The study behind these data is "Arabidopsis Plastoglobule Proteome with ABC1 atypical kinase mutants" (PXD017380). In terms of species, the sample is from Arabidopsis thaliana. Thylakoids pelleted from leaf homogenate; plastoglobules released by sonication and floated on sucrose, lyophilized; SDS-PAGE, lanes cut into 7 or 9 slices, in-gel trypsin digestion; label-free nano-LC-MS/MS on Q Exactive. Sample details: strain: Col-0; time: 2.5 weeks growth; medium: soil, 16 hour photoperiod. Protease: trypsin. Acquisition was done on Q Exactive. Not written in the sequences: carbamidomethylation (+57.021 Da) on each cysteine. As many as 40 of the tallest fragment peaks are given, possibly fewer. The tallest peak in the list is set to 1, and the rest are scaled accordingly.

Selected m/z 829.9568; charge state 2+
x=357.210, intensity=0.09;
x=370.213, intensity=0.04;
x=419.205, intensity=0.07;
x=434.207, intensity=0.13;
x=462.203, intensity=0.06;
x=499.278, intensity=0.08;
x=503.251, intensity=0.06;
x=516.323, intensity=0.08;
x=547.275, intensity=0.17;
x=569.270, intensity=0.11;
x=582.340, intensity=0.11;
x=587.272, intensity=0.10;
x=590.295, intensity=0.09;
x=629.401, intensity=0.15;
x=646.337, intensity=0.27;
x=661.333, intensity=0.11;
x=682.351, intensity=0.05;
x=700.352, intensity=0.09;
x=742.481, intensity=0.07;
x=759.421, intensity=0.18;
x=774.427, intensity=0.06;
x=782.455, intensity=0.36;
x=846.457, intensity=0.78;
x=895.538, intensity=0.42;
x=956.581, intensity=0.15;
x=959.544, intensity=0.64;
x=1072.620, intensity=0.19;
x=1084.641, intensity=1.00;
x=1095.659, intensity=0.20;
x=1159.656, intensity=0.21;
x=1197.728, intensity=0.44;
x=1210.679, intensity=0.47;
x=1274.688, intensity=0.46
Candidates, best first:
  LDGVDSLLSIVQM[Oxidation]PR - likely, 80%
  LDGVDSLLSIVQMP[Oxidation]R - long shot, 10%
Localization is not certain.
Precursor neutral mass: 1657.899 Da
Annotation under the best match: 419.21 is y3, 547.28 is y4, 569.27 is b6-H2O, 582.34 is y5-CH4SO, 587.27 is b6, 646.34 is y5, 682.35 is b7-H2O, 700.35 is b7, 759.42 is y6, 782.46 is y7-CH4SO, 846.46 is y7, 895.54 is y8-CH4SO, 959.54 is y8, 1072.62 is y9, 1095.66 is y10-CH4SO, 1159.66 is y10, 1210.68 is y11-CH4SO, 1274.69 is y11